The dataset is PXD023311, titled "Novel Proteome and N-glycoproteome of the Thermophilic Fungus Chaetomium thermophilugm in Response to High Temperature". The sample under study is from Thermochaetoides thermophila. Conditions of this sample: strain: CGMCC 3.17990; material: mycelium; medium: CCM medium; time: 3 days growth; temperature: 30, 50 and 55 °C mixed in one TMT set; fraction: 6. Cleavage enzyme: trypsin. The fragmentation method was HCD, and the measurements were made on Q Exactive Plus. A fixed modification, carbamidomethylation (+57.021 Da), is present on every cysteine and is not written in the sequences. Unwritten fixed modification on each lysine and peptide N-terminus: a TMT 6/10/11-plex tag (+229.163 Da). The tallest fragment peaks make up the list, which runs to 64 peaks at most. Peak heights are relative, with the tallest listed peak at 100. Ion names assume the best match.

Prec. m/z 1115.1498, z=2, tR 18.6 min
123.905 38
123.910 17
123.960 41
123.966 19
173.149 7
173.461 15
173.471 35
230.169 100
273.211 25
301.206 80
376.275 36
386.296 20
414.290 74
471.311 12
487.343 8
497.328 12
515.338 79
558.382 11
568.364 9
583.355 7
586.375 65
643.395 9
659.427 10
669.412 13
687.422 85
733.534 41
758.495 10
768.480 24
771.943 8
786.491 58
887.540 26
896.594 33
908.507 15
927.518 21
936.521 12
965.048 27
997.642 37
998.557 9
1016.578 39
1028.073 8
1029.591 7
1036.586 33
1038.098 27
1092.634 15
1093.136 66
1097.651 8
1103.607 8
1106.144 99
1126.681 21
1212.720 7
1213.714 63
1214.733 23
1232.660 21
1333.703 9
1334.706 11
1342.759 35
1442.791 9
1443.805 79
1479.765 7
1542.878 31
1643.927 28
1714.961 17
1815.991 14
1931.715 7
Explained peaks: 376.275 = y(1) +K | 733.534 = y(2) +K | 896.594 = y(3) +Y | 997.642 = y(4) +T | 1126.681 = y(5) +E | 1213.714 = y(6) +S | 1342.759 = y(7) +E | 1443.805 = y(8) +T | 1542.878 = y(9) +V | 771.943 = y(9)++ | 1643.927 = y(10) +T | 1714.961 = y(11) +A | 1815.991 = y(12) +T | 908.507 = y(12)++ | 965.048 = y(13)++ +L | 301.206 = b(1) +A | 414.290 = b(2) +L | 515.338 = b(3) +T | 586.375 = b(4) +A | 687.422 = b(5) +T | 786.491 = b(6) +V | 887.540 = b(7) +T | 1016.578 = b(8) +E | 1103.607 = b(9) +S | 1232.660 = b(10) +E | 1333.703 = b(11) +T | 927.518 = b(13)++ +YK | 497.328 = b(3)-H2O | 568.364 = b(4)-H2O | 669.412 = b(5)-H2O | 768.480 = b(6)-H2O | 273.211 = a(1) | 386.296 = a(2) | 487.343 = a(3) | 558.382 = a(4) | 659.427 = a(5) | 758.495 = a(6) | 1106.144 = precursor-H2O++ | 230.169 = cleaved tag | 1334.706 = b(11) isotope
Possible sequences: {"ALTATVTESETYKK": 0.99}
Modified residues: only the fixed ones; Formula: C91[13C]12H172N19[15N]3O31; Theoretical neutral mass: 2228.2872 Da; Precursor error: -1.0 ppm; Share of listed intensity explained: 76%; Backbone bonds with an ion: 13 of 13; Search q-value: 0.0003; Source protein: Meiotic expression up-regulated protein 6 PH domain-containing protein (CTHT_0073550, G0SHV9); Protein positions: 203-216; Taxon: Chaetomium thermophilum